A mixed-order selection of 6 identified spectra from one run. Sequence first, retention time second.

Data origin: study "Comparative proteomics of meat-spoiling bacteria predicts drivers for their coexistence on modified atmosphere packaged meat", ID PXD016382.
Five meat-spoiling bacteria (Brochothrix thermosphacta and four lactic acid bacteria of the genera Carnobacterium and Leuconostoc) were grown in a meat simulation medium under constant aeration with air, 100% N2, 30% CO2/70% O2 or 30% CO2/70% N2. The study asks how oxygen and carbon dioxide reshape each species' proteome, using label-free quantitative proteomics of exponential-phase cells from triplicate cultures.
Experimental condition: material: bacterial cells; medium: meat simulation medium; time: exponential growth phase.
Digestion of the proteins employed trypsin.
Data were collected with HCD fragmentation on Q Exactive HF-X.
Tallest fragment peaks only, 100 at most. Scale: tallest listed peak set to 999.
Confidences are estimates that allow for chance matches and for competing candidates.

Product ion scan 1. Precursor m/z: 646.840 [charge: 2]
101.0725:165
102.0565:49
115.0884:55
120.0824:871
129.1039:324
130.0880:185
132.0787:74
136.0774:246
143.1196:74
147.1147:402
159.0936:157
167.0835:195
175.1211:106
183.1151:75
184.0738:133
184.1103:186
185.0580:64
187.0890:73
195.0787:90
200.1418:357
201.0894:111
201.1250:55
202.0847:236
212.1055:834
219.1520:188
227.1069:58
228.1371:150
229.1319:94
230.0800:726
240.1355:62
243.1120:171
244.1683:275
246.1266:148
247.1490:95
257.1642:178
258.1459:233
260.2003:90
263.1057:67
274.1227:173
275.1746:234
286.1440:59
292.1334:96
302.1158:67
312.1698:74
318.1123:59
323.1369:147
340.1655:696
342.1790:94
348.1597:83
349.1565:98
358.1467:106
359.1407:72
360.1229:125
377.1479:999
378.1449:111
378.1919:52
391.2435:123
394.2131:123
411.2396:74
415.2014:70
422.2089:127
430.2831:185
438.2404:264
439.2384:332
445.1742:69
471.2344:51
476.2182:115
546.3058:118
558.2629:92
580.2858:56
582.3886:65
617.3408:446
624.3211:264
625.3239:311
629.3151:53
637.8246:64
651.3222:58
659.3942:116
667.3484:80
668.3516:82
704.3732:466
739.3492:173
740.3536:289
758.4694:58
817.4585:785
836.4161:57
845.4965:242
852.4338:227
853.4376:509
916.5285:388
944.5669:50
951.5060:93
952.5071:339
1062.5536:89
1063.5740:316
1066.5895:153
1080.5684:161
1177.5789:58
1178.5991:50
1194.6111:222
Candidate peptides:
  NDFVLSPEMLK 99%
Fragment annotation:
| m/z | ion |
|---|---|
| 102.0565 | imm. E |
| 120.0824 | imm. F |
| 129.1039 | y1-H2O |
| 130.0880 | y1-NH3 |
| 147.1147 | y1 |
| 202.0847 | a2 |
| 230.0800 | b2 |
| 260.2003 | y2 |
| 349.1565 | a3 |
| 358.1467 | int. PEM |
| 359.1407 | b3-H2O |
| 360.1229 | b3-NH3 |
| 377.1479 | b3 |
| 391.2435 | y3 |
| 471.2344 | int. PEML |
| 476.2182 | b4 |
| 617.3408 | y5 |
| 704.3732 | y6 |
| 817.4585 | y7 |
| 916.5285 | y8 |
Another precursor seems to contribute: EAFVSVLGNISR (2+, m/z 646.36): y1 175.1211, b2 201.0894, b3 348.1597, y5 546.3058, y6 659.3942, y8 845.4965, y9 944.5669
Eluted at 55.2 min

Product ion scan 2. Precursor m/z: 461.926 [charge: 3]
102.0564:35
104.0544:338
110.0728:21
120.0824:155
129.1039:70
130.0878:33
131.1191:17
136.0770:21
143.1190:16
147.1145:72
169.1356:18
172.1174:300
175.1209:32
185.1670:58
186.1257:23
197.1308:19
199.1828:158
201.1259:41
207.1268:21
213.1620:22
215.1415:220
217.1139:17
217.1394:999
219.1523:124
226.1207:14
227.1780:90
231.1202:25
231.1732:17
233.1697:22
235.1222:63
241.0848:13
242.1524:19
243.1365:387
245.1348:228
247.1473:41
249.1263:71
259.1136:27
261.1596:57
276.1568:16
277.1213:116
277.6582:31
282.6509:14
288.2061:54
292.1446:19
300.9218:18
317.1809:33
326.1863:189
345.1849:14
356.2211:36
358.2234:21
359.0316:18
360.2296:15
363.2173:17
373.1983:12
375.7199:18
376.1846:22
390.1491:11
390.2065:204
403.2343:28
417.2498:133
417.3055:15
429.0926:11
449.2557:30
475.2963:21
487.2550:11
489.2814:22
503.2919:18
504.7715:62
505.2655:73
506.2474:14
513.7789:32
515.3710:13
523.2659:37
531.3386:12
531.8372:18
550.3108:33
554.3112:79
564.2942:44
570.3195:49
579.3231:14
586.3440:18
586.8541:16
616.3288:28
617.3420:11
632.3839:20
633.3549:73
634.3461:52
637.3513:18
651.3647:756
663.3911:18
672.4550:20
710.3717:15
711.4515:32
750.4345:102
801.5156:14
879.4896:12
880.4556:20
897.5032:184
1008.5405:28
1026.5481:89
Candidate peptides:
  MLLEFVPHGVNK 99%
Fragment annotation:
| m/z | ion |
|---|---|
| 102.0564 | imm. E |
| 104.0544 | imm. M |
| 110.0728 | imm. H |
| 120.0824 | imm. F |
| 129.1039 | y1-H2O |
| 130.0878 | y1-NH3 |
| 147.1145 | y1 |
| 169.1356 | int. VP-CO |
| 197.1308 | int. VP |
| 199.1828 | int. LL-CO |
| 207.1268 | int. PH-CO |
| 215.1415 | int. LE-CO |
| 217.1394 | a2 |
| 219.1523 | int. FV-CO |
| 227.1780 | int. LL |
| 235.1222 | int. PH |
| 243.1365 | int. LE |
| 245.1348 | b2 |
| 247.1473 | int. FV |
| 249.1263 | int. EF-CO |
| 261.1596 | y2 |
| 277.1213 | int. EF |
| 277.6582 | y5^2 |
| 292.1446 | int. PHG |
| 326.1863 | y6^2 |
| 356.2211 | int. LLE |
| 358.2234 | b3 |
| 360.2296 | y3 |
| 375.7199 | y7^2 |
| 390.2065 | int. LEF |
| 417.2498 | y4 |
| 449.2557 | y8^2 |
| 503.2919 | int. LLEF |
| 504.7715 | y9-H2O^2 |
| 505.2655 | y9-NH3^2 |
| 513.7789 | y9^2 |
| 554.3112 | y5 |
| 570.3195 | y10^2 |
| 616.3288 | b5-H2O |
| 651.3647 | y6 |
| 750.4345 | y7 |
| 897.5032 | y8 |
| 1008.5405 | y9-H2O |
| 1026.5481 | y9 |
Eluted at 50.5 min

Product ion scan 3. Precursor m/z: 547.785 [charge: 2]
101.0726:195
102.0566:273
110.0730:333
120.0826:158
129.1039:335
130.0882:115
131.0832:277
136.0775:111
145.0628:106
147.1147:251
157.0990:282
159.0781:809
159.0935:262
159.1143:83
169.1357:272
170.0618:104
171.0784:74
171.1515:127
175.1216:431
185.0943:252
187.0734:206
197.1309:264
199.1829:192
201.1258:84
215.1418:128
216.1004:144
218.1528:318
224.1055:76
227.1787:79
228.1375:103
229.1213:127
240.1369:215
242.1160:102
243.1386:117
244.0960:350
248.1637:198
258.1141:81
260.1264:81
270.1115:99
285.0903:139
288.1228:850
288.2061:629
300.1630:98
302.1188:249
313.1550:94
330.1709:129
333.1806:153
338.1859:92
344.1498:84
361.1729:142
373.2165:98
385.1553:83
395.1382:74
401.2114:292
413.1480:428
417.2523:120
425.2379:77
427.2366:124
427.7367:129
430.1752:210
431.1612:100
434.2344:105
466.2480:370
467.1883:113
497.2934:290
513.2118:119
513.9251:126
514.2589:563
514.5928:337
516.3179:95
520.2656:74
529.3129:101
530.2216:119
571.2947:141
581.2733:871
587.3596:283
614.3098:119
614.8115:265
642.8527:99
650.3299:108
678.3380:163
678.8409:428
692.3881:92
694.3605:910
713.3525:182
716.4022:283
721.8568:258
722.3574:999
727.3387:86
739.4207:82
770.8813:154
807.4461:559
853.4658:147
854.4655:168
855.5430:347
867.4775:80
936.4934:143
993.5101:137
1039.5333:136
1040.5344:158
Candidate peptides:
  TGELIDQYR 99%
Fragment annotation:
| m/z | ion |
|---|---|
| 101.0726 | imm. Q |
| 102.0566 | imm. E |
| 131.0832 | a2 |
| 136.0775 | imm. Y |
| 159.0781 | b2 |
| 175.1216 | y1 |
| 260.1264 | a3 |
| 270.1115 | b3-H2O |
| 288.1228 | b3 |
| 338.1859 | y2 |
| 401.2114 | b4 |
| 466.2480 | y3 |
| 581.2733 | y4 |
| 694.3605 | y5 |
| 807.4461 | y6 |
| 936.4934 | y7 |
| 993.5101 | y8 |
Eluted at 39.0 min

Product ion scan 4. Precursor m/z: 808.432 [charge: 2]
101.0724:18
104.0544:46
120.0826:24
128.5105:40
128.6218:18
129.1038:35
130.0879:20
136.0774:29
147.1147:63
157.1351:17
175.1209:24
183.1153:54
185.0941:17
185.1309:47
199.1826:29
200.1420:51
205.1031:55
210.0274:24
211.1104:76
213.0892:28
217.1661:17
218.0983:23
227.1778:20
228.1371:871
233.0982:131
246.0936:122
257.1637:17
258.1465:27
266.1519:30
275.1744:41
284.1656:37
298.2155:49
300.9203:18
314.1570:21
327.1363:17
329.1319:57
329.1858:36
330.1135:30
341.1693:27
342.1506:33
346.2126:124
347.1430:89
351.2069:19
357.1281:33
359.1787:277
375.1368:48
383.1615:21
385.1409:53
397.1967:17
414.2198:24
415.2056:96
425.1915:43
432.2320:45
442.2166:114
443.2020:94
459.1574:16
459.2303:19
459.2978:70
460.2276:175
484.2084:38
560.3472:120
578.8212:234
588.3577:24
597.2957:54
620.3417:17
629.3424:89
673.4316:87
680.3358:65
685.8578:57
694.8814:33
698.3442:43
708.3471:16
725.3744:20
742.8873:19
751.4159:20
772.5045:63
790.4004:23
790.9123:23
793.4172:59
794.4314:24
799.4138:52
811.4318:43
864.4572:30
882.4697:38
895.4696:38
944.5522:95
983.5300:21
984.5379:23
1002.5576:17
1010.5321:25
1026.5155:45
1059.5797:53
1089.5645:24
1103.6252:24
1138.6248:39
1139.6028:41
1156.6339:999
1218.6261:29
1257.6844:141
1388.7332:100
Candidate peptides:
  INMTPDGDVLTIAQK 99%
Fragment annotation:
| m/z | ion |
|---|---|
| 101.0724 | imm. Q |
| 104.0544 | imm. M |
| 129.1038 | y1-H2O |
| 130.0879 | y1-NH3 |
| 147.1147 | y1 |
| 157.1351 | int. IA-CO |
| 185.0941 | int. PD-CO |
| 185.1309 | int. IA |
| 200.1420 | a2 |
| 205.1031 | int. MT-CO |
| 211.1104 | b2-NH3 |
| 213.0892 | int. PD |
| 218.0983 | int. NM-CO |
| 228.1371 | b2 |
| 233.0982 | int. MT |
| 246.0936 | int. NM |
| 257.1637 | y2-H2O |
| 258.1465 | y2-NH3 |
| 275.1744 | y2 |
| 329.1319 | int. NMT-H2O |
| 329.1858 | y3-NH3 |
| 341.1693 | b3-H2O |
| 342.1506 | b3-NH3 |
| 346.2126 | y3 |
| 347.1430 | int. NMT |
| 359.1787 | b3 |
| 385.1409 | int. PDGD |
| 432.2320 | a4 |
| 442.2166 | b4-H2O |
| 443.2020 | b4-NH3 |
| 459.2978 | y4 |
| 460.2276 | b4 |
| 484.2084 | int. PDGDV |
| 560.3472 | y5 |
| 578.8212 | y11^2 |
| 597.2957 | int. PDGDVL |
| 620.3417 | y12-H2O^2 |
| 629.3424 | y12^2 |
| 673.4316 | y6 |
| 685.8578 | y13-H2O^2 |
| 742.8873 | y14-H2O^2 |
| 772.5045 | y7 |
| 944.5522 | y9 |
| 1059.5797 | y10 |
| 1138.6248 | y11-H2O |
| 1139.6028 | y11-NH3 |
| 1156.6339 | y11 |
| 1257.6844 | y12 |
| 1388.7332 | y13 |
Another precursor seems to contribute: QTDMIMGSYGIGVSR (2+, m/z 807.90): y1 175.1209, y6 588.3577, y7 751.4159, y9 895.4696, y10 1026.5155
Eluted at 50.8 min

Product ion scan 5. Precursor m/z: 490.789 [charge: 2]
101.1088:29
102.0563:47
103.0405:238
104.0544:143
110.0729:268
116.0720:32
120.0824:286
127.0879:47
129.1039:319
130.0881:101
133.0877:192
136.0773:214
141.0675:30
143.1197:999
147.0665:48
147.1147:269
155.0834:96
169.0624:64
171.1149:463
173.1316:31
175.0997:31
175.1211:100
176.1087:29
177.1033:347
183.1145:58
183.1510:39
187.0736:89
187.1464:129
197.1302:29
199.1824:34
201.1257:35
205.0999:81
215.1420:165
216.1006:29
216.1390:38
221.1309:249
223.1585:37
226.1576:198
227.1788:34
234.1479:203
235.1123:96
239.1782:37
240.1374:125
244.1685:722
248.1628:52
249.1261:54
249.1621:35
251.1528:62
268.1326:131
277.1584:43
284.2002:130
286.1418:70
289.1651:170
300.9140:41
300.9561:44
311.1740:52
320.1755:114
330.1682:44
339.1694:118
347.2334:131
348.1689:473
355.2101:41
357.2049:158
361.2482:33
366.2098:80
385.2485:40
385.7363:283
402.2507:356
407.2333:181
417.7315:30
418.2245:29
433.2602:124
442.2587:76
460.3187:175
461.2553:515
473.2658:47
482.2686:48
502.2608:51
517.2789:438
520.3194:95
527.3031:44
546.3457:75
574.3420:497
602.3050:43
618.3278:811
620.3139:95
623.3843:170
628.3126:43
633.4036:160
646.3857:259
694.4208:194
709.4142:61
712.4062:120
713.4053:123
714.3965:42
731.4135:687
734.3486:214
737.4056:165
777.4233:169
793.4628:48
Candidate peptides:
  (-17.03)-QVHLLYPK 99%
Fragment annotation:
| m/z | ion |
|---|---|
| 101.1088 | imm. K |
| 110.0729 | imm. H |
| 129.1039 | y1-H2O |
| 130.0881 | y1-NH3 |
| 136.0773 | imm. Y |
| 147.1147 | y1 |
| 183.1145 | a2 |
| 226.1576 | y2-H2O |
| 244.1685 | y2 |
| 320.1755 | a3 |
| 348.1689 | b3 |
| 385.7363 | y6^2 |
| 407.2333 | y3 |
| 417.7315 | b7^2 |
| 433.2602 | a4 |
| 461.2553 | b4 |
| 482.2686 | prec-NH3^2 |
| 520.3194 | y4 |
| 527.3031 | int. HLLY |
| 546.3457 | a5 |
| 574.3420 | b5 |
| 633.4036 | y5 |
| 709.4142 | a6 |
| 737.4056 | b6 |
Another precursor seems to contribute: EGVAYLLSK (2+, m/z 490.28): b2 187.0736, y2 234.1479, b3 286.1418, y3 347.2334, y4 460.3187, y5 623.3843, y6 694.4208
Eluted at 46.4 min

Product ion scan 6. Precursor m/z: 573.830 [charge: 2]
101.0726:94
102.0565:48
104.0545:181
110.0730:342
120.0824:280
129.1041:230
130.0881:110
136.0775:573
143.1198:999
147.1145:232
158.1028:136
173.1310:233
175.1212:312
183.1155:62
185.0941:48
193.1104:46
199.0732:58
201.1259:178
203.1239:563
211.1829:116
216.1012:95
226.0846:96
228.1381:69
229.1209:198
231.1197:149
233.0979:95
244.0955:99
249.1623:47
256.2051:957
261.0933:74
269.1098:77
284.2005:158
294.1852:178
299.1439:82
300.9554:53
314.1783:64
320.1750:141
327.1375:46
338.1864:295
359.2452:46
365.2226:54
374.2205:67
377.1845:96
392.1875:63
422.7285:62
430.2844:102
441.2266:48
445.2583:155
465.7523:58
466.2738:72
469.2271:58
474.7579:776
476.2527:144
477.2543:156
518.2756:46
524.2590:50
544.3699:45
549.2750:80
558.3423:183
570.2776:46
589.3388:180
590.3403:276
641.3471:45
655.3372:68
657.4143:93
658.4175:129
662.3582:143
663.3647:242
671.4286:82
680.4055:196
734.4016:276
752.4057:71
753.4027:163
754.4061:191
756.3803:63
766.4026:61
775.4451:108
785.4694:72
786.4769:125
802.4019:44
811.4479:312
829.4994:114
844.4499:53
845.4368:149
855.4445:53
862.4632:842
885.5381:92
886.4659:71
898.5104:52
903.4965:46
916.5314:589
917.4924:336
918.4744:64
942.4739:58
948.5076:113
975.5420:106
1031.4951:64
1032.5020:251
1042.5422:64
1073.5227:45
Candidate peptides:
  MVSGTLLAAAGR 90%
Fragment annotation:
| m/z | ion |
|---|---|
| 104.0545 | imm. M |
| 175.1212 | y1 |
| 203.1239 | a2 |
| 231.1197 | b2 |
| 374.2205 | y4 |
| 445.2583 | y5 |
| 558.3423 | y6 |
| 671.4286 | y7 |
| 829.4994 | y9 |
| 916.5314 | y10 |
Another precursor seems to contribute: SLHMTITAFK (2+, m/z 574.82): y1 147.1145, b2 201.1259, y2 294.1852, b3 338.1864, y3 365.2226, y4 466.2738, b4 469.2271, b5 570.2776, y6 680.4055, y7 811.4479, b8 855.4445, y8 948.5076
Eluted at 45.3 min